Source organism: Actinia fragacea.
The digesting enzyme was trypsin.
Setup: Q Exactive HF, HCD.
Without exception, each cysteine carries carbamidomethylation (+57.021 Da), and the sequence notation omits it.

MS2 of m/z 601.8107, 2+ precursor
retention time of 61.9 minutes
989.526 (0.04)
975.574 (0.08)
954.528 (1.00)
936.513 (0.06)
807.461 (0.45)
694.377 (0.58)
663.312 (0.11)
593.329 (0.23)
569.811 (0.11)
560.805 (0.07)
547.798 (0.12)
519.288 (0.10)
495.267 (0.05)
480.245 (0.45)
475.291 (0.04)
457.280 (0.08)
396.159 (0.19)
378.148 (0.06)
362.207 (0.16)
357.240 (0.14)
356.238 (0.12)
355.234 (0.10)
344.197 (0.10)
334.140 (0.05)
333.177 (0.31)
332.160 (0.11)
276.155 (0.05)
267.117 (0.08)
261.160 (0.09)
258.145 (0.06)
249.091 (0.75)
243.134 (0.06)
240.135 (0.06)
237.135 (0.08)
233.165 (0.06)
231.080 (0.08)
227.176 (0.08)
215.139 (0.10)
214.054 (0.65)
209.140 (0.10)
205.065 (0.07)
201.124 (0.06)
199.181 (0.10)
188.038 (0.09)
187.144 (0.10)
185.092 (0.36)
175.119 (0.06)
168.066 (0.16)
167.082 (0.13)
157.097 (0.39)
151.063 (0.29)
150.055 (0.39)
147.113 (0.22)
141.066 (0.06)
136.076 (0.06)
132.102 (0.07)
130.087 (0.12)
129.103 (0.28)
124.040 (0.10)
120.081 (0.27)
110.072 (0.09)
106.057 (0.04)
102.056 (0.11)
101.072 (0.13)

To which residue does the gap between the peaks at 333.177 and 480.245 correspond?
The separation is 147.068, consistent with phenylalanine (F) at residue mass 147.068.

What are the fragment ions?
{"imm(E)": 102.056, "imm(F)": 120.081, "y1-H2O": 129.103, "y1-NH3": 130.087, "y1": 147.113, "b2-CH4SO": 185.092, "int LT-CO": 187.144, "int LT": 215.139, "b2-H2O": 231.080, "int FL-CO": 233.165, "b2": 249.091, "y2-H2O": 258.145, "int FL": 261.160, "y2": 276.155, "b3-CH4SO": 332.160, "y3": 333.177, "int FGE": 334.140, "int FLT-H2O": 344.197, "int FLT": 362.207, "b3-H2O": 378.148, "b3": 396.159, "int FLTL": 475.291, "y4": 480.245, "p-CH4SO^2": 569.811, "y5": 593.329, "y6": 694.377, "y7": 807.461, "y8-H2O": 936.513, "y8": 954.528}

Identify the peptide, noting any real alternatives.
1. TM(ox)FLTLFGEK	99%

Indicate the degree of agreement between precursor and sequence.
Using the theoretical m/z of 601.8099, one obtains an error of +1.3 ppm.

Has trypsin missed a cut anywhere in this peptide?
None.

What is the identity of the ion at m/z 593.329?
m/z 593.329 corresponds to y5, i.e. the last 5 residues (LFGEK), charge 1+.

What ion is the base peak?
The peak at m/z 954.528 is the ion y8, which here means the last 8 residues (FLTLFGEK), charge 1+.